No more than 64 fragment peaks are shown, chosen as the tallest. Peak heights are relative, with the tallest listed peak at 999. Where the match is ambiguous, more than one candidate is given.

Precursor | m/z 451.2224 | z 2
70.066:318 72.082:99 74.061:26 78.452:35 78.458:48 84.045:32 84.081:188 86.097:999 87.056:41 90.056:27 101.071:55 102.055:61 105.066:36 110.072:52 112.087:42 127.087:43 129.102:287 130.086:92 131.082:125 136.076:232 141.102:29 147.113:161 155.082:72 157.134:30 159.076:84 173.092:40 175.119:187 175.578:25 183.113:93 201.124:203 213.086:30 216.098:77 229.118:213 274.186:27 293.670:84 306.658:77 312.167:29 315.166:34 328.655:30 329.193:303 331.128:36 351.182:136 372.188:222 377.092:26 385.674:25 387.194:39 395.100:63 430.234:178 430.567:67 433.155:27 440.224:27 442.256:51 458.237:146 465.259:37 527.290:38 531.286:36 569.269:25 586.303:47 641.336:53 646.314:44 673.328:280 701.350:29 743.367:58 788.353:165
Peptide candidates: {"LDSQEPGR": "99%"}
Modifications: none | Molecular formula: C36H60N12O15 | Explained intensity: 52% | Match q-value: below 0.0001 | Protein's organism: Homo sapiens | Residues the ladder does not order: S3-Q4, P6-G7
Peak labels: 70.07 [immonium P], 84.05 [immonium E-H2O], 86.10 [immonium L/I], 101.07 [immonium Q], 102.06 [immonium E], 112.09 [immonium R-NH3], 127.09 [internal PG-CO], 155.08 [internal PG], 175.12 [y1], 201.12 [a2], 216.10 [internal SQ], 229.12 [b2], 312.17 [y3-NH3], 328.66 [y6-NH3^2], 329.19 [y3], 331.13 [internal DSQ], 385.67 [y7-H2O^2], 440.22 [y4-H2O], 458.24 [y4], 569.27 [y5-NH3], 673.33 [y6], 788.35 [y7]

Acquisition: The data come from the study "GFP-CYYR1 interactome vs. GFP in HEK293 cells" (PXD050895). The analysed material came from Homo sapiens. Sample conditions: strain: HEK293; material: cell lysate; extract: GFP-Trap affinity pull-down. Peptides were generated by digestion with trypsin. Precursors were fragmented using HCD; instrument: Q Exactive HF-X.